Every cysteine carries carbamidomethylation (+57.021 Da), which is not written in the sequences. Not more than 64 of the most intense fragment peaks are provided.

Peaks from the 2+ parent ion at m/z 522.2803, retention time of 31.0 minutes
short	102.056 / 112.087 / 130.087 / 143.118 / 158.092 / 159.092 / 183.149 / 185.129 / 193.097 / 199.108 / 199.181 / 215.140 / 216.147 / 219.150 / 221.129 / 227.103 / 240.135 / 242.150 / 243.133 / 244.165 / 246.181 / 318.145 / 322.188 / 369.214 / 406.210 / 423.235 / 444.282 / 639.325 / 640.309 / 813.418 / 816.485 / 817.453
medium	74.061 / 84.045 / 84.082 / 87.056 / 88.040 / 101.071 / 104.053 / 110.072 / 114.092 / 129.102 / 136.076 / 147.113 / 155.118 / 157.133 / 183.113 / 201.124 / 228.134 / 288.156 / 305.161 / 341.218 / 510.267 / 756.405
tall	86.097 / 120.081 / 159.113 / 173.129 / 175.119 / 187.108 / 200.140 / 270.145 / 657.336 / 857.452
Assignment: SVTVFSTFR
Reliability: 99%
Competing matches: -
Modifications: none; Elemental formula: C48H74N12O14; Share of listed intensity explained: 58%; Bonds covered: 7 of 8; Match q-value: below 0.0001; From protein: peptidylprolyl isomerase (EmuJ_001186200, A0A068XYL6); Position in protein: 240-248; Protein's organism: Echinococcus multilocularis; Order taken from the database: S1-V2
What each peak is: imm(T) at 74.061; imm(R-NH3) at 112.087; imm(F) at 120.081; y1-NH3 at 158.092; a2 at 159.113; internal VT-CO at 173.129; y1 at 175.119; internal VT-H2O at 183.113; b2 at 187.108; internal VT at 201.124; b3-H2O at 270.145; b3 at 288.156; y2-NH3 at 305.161; y2 at 322.188; b4-H2O at 369.214; y3-NH3 at 406.210; y3 at 423.235; y4 at 510.267; y5-H2O at 639.325; y5-NH3 at 640.309; y5 at 657.336; y6 at 756.405; y7 at 857.452

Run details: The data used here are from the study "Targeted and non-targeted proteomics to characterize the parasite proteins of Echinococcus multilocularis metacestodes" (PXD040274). The sample is from Echinococcus multilocularis. The sample: material: metacestode vesicle tissue; method: nanoLC C18, Q Exactive, data-dependent label-free. The sample was digested using trypsin. Fragmentation: HCD.